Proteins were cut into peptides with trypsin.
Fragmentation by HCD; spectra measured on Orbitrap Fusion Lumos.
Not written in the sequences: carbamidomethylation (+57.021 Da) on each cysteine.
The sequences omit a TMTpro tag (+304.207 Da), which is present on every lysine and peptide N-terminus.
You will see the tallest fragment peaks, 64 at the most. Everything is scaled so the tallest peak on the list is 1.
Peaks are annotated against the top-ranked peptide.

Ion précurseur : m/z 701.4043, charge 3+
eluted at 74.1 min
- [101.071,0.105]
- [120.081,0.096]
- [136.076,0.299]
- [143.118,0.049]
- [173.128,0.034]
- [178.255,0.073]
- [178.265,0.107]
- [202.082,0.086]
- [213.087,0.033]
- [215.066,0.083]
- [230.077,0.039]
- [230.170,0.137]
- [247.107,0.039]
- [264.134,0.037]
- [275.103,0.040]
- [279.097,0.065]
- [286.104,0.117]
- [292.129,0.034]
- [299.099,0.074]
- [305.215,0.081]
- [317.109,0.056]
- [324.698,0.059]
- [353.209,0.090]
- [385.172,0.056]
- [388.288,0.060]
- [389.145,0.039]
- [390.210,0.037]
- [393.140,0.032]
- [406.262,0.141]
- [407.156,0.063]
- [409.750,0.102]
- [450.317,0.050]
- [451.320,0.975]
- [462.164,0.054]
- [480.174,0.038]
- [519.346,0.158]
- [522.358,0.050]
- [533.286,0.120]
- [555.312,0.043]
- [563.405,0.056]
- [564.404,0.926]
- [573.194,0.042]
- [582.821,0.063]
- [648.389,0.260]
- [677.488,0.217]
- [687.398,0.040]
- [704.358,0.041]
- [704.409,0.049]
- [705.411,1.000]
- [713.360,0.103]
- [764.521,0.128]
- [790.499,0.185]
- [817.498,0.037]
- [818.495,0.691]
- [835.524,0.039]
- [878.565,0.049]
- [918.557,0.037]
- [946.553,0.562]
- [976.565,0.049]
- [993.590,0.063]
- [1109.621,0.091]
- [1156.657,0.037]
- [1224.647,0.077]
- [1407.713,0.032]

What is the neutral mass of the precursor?
The calculation (m/z − 1.00728) × 3 returns 2101.191 Da.

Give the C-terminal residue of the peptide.
K, lysine.

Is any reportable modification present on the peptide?
No reportable modification.

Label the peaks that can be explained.
y1 +K 451.32
y2 +L 564.40
y3 +L 677.49
y4 +S 764.52
y5 +N 878.57
y6 +D 993.59
y7 +Y 1156.66
b1 +T 406.26
b2 +L 519.35
b3 +E 648.39
b4 +G 705.41
b5 +I 818.50
b6 +Q 946.55
b7 +Y 1109.62
b8 +D 1224.65
y6-NH3 976.57
b4-H2O 687.40
b10-H2O 1407.71
a5 790.50
a6 918.56
internal-NS 202.08
internal-DN 230.08
internal-QY-CO 264.13
internal-YD 279.10
internal-QY 292.13
internal-DNS-H2O 299.10
internal-DNS 317.11
internal-YDN 393.14
internal-QYD 407.16
internal-YDNS 480.17
imm(Q) 101.07
imm(Y) 136.08
cleaved tag 305.22

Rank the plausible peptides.
#1 TLEGIQYDNSLLK (prob. 0.99)

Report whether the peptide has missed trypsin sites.
Zero.

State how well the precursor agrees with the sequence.
Error in ppm: -0.3 (calculated m/z 701.4045).

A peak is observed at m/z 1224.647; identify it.
Identity of m/z 1224.647: b8 - the first 8 residues (TLEGIQYD), charge 1+.